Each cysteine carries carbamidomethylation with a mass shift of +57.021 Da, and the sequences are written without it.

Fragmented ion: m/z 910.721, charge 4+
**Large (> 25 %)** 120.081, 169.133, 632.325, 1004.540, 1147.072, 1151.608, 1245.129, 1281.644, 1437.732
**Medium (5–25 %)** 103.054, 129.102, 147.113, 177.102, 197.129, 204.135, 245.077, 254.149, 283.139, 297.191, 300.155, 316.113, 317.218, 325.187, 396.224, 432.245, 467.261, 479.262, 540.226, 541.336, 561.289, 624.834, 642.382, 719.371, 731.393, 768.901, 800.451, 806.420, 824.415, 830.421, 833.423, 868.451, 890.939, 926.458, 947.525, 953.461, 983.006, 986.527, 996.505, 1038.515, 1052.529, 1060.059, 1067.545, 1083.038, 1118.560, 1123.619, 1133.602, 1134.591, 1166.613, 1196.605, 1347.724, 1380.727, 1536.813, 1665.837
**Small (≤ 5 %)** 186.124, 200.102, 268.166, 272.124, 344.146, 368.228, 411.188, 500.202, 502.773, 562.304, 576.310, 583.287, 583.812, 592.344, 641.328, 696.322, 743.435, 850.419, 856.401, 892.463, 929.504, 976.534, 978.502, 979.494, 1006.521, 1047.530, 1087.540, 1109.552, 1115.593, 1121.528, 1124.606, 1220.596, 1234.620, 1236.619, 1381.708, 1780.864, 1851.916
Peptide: KLDALTTGFGFPVGAAT[Formyl]LADEVGVDVAQHVAEDLGK [90%]
PTMs: formylation on T17
Chemical formula: C162H255N41O54
Monoisotopic mass: 3638.8468 Da
Organism: Mus musculus
Fragment matches: 120.08 -> Imm-F, 129.10 -> y1-H2O, 147.11 -> y1, 169.13 -> int(PV-CO), 186.12 -> y2-H2O, 197.13 -> int(PV), 200.10 -> int(AQ), 204.14 -> y2, 245.08 -> int(DE), 254.15 -> int(PVG), 272.12 -> int(AAT[Formyl]), 300.16 -> int(LDA), 316.11 -> int(ADE), 317.22 -> y3, 325.19 -> int(PVGA), 344.15 -> int(DEV), 396.22 -> int(PVGAA), 432.25 -> y4, 502.77 -> b10++, 541.34 -> b5, 561.29 -> y5, 576.31 -> b11++, 583.81 -> y11++, 624.83 -> b12++, 632.33 -> y6, 641.33 -> y12++, 642.38 -> b6, 719.37 -> y14++, 731.39 -> y7, 743.44 -> b7, 768.90 -> y15++, 800.45 -> b8, 824.42 -> y16-H2O++, 830.42 -> y25+++, 833.42 -> y16++, 850.42 -> y34++++, 868.45 -> y8, 890.94 -> y17++, 926.46 -> y18++, 929.50 -> b9-H2O, 947.53 -> b9, 978.50 -> y9-H2O, 979.49 -> y9-NH3, 983.01 -> y19++, 986.53 -> b10-H2O, 996.51 -> y9, 1004.54 -> b10, 1038.52 -> y20-H2O++, 1047.53 -> y20++, 1052.53 -> b21++, 1067.55 -> y10, 1083.04 -> y21++, 1109.55 -> y22-H2O++, 1118.56 -> y22++, 1123.62 -> a11, 1133.60 -> b11-H2O, 1134.59 -> b11-NH3, 1147.07 -> y23++, 1151.61 -> b11, 1166.61 -> y11, 1196.61 -> y24++, 1236.62 -> y25-NH3++, 1245.13 -> y25++, 1281.64 -> y12, 1347.72 -> b13, 1380.73 -> y13, 1437.73 -> y14, 1536.81 -> y15, 1665.84 -> y16, 1780.86 -> y17, 1851.92 -> y18

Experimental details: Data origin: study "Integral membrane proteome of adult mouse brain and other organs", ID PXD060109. Sample source (organism): Mus musculus. Sample details: genotype: wild type; material: heart; extract: integral membrane fraction (carbonate-extracted); time: adult. enzyme=trypsin.